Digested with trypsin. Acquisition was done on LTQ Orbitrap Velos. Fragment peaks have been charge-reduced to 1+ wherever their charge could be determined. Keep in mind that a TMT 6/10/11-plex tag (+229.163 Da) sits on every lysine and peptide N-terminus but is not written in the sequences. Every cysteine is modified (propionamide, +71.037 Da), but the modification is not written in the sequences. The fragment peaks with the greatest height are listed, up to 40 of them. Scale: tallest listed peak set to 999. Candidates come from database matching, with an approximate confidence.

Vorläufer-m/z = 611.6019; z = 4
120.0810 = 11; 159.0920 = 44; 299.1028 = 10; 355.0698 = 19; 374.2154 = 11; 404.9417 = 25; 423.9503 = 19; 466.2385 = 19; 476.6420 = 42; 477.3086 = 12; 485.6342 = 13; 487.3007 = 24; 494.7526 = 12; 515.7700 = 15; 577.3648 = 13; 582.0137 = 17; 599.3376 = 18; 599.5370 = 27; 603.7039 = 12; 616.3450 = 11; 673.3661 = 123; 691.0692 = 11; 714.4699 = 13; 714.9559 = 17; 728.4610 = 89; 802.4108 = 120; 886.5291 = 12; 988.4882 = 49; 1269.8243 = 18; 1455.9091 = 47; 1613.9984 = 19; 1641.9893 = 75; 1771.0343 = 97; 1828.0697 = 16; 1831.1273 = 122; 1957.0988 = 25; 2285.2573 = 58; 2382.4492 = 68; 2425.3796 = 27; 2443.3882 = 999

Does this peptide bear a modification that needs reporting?
Nope.

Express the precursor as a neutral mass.
2442.378 Da, obtained as 4 × (m/z − 1.00728).

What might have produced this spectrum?
KKNPGGWWEGELQAR
Chance of being right: 0.99

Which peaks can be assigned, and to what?
- precursor, 2443.3882
- y6, 673.3661
- y7, 802.4108
- b9, 1771.0343
- b7^2, 728.4610
- b8, 1641.9893
- y8, 988.4882
- b7, 1455.9091
- immonium W, 159.0920
- b5^3, 404.9417
- b11, 1957.0988
- y4, 487.3007
- b6^3, 423.9503
- a8, 1613.9984
- b6, 1269.8243
- b10, 1828.0697
- y8^2, 494.7526
- y3, 374.2154
- y5, 616.3450

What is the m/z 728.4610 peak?
That peak, m/z 728.4610, is b7^2: the first 7 residues (KKNPGGW), charge 2+.

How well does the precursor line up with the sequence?
Error in ppm: +1.8 (calculated m/z 611.6008).